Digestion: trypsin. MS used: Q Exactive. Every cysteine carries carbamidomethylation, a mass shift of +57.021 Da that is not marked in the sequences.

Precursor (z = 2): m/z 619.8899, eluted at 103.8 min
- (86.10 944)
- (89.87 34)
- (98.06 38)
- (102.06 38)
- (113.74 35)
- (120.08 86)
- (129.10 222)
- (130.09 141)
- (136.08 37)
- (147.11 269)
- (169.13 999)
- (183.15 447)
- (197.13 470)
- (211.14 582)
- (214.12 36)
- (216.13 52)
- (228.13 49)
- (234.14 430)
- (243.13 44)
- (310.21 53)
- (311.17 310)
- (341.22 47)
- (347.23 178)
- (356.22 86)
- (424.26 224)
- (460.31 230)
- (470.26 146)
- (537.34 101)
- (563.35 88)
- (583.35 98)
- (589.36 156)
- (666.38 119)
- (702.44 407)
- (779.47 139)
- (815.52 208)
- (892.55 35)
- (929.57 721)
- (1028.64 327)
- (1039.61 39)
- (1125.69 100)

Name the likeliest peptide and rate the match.
#1 LPVNLLELLSK (0.99)

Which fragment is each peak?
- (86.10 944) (immonium L/I)
- (89.87 34) (none)
- (98.06 38) (none)
- (102.06 38) (immonium E)
- (113.74 35) (none)
- (120.08 86) (none)
- (129.10 222) (y1-H2O)
- (130.09 141) (y1-NH3)
- (136.08 37) (none)
- (147.11 269) (y1)
- (169.13 999) (PV-CO internal)
- (183.15 447) (a2)
- (197.13 470) (PV internal)
- (211.14 582) (b2)
- (214.12 36) (VN internal)
- (216.13 52) (y2-H2O)
- (228.13 49) (NL internal)
- (234.14 430) (y2)
- (243.13 44) (LE internal)
- (310.21 53) (b3)
- (311.17 310) (PVN internal)
- (341.22 47) (NLL internal)
- (347.23 178) (y3)
- (356.22 86) (LLE internal)
- (424.26 224) (b4)
- (460.31 230) (y4)
- (470.26 146) (NLLE internal)
- (537.34 101) (b5)
- (563.35 88) (y10 2+)
- (583.35 98) (none)
- (589.36 156) (y5)
- (666.38 119) (PVNLLE internal)
- (702.44 407) (y6)
- (779.47 139) (b7)
- (815.52 208) (y7)
- (892.55 35) (b8)
- (929.57 721) (y8)
- (1028.64 327) (y9)
- (1039.61 39) (none)
- (1125.69 100) (y10)

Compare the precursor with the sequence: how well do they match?
The expected m/z is 619.8896, making the error +0.5 ppm.

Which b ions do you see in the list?
b2, b3, b4, b5, b7 and b8.